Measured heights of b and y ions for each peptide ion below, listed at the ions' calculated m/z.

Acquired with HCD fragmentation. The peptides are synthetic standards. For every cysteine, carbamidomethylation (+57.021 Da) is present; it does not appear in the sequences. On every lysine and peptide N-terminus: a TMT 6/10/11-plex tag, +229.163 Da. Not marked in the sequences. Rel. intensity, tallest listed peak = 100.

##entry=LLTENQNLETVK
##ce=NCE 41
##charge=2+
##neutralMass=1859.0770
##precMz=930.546
mass/charge	Int. (%)	annotation
343.254	100	b1
376.276	61	y1
456.338	55	b2
475.344	21	y2
557.386	28	b3
576.392	28	y3
686.429	30	b4
705.434	16	y4
800.472	21	b5
818.518	12	y5
928.530	16	b6
932.561	7	y6
1042.573	18	b7
1060.620	2	y7
1155.657	5	b8
1174.663	2	y8
1284.700	5	b9
1303.706	2	y9
1385.747	1	b10
1404.753	1	y10

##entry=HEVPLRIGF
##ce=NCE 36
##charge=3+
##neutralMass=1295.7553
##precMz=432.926
mass/charge	Int. (%)	annotation
166.086	5	y1
184.118	10	b1²⁺
223.108	2	y2
248.639	13	b2²⁺
298.174	2	b3²⁺
336.192	1	y3
351.719	7	y6²⁺
367.229	81	b1
492.293	11	y4
496.272	74	b2
595.340	8	b3
605.377	31	y5
702.430	100	y6
801.498	2	y7

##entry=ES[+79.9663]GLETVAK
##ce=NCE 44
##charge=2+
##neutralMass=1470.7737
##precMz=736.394
mass/charge	Int. (%)	annotation
359.213	75	b1
376.276	100	y1
447.313	75	y2
546.381	23	y3
647.429	28	y4
696.317	3	b4
776.472	15	y5
946.577	6	y7